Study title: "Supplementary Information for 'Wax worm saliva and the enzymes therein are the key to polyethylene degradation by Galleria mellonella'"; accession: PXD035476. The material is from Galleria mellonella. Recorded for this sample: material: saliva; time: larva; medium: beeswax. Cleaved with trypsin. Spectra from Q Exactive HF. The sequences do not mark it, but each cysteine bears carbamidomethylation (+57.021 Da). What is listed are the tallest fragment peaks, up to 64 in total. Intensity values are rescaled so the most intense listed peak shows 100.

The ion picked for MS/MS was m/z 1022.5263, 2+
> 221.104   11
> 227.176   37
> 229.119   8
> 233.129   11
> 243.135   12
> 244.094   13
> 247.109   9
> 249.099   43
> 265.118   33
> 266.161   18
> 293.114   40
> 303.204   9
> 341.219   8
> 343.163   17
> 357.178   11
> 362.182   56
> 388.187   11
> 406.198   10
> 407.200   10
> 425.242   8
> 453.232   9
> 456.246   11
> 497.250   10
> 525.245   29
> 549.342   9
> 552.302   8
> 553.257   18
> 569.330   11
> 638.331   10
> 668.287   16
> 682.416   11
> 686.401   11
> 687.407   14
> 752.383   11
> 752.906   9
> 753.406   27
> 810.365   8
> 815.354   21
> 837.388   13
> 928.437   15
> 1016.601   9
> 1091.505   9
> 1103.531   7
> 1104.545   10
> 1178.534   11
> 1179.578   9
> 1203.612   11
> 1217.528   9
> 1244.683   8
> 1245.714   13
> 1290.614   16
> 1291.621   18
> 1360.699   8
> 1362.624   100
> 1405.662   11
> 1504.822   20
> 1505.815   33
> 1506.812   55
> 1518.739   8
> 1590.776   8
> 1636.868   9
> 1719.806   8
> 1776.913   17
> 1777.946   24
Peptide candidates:
  LLVENLPSSYLFDYQDK - high
Modified residues: none | Precursor mass error: +8.8 ppm | Backbone bonds with an ion: 9 of 16 | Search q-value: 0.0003 | From protein: Uncharacterized protein LOC113522518 isoform X1 (LOC113522518, A0ABM3N5D6) | Location: 89-105 | Stretches of unproven order: V3-N5, P7-S8, Y14-K17
Ion assignments:
227.176 b2
343.163 int VEN
357.178 int ENL
456.246 int LVEN
552.302 b5-17
553.257 y4
569.330 b5
668.287 y5
682.416 b6
815.354 y6
928.437 y7
1091.505 y8
1178.534 y9
1362.624 y11